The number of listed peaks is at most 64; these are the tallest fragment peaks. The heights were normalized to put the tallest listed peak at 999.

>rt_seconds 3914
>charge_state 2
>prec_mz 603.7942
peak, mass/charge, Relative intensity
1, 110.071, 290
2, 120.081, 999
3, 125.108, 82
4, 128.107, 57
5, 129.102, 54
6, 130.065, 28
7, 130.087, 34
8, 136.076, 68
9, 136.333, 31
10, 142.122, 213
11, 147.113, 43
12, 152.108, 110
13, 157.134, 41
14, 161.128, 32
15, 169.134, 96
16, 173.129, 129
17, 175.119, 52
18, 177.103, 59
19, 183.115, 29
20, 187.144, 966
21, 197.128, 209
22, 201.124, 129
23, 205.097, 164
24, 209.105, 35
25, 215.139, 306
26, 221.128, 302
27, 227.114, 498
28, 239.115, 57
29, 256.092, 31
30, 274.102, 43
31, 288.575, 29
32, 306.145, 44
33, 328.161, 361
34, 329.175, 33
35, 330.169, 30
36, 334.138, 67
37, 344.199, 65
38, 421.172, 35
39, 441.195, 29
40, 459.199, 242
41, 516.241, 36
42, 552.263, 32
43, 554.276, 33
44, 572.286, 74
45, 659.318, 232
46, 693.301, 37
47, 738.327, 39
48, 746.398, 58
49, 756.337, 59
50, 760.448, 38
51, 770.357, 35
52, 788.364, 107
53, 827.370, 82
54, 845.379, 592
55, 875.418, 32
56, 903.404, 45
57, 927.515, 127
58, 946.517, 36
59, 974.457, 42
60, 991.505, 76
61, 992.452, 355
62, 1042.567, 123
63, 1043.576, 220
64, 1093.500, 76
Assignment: LTFGESLMTHA (very high, 99%)
Bonds covered: 9 of 10
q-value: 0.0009
Species: Homo sapiens
Measured neutral mass: 1205.574 Da
Peak assignments: 227.114 is y2; 328.161 is y3; 459.199 is y4; 572.286 is y5; 659.318 is y6; 788.364 is y7; 845.379 is y8; 992.452 is y9; 1093.500 is y10; 215.139 is b2; 209.105 is y2-H2O; 441.195 is y4-H2O; 554.276 is y5-H2O; 770.357 is y7-H2O; 827.370 is y8-H2O; 197.128 is b2-H2O; 344.199 is b3-H2O; 187.144 is a2; 173.129 is int(SL-CO); 177.103 is int(FG-CO); 201.124 is int(SL); 205.097 is int(FG); 239.115 is int(TH); 256.092 is int(GES-H2O); 274.102 is int(GES); 306.145 is int(TFG); 334.138 is int(FGE); 421.172 is int(FGES); 110.071 is immonium H; 120.081 is immonium F

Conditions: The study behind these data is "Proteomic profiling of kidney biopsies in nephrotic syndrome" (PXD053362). Taxonomy: Homo sapiens. Experimental condition: material: laser-microdissected kidney biopsy tissue (FFPE); clinical group: idiopathic nephrotic syndrome. Digestion was done with trypsin. Setup: Orbitrap Exploris 480, HCD.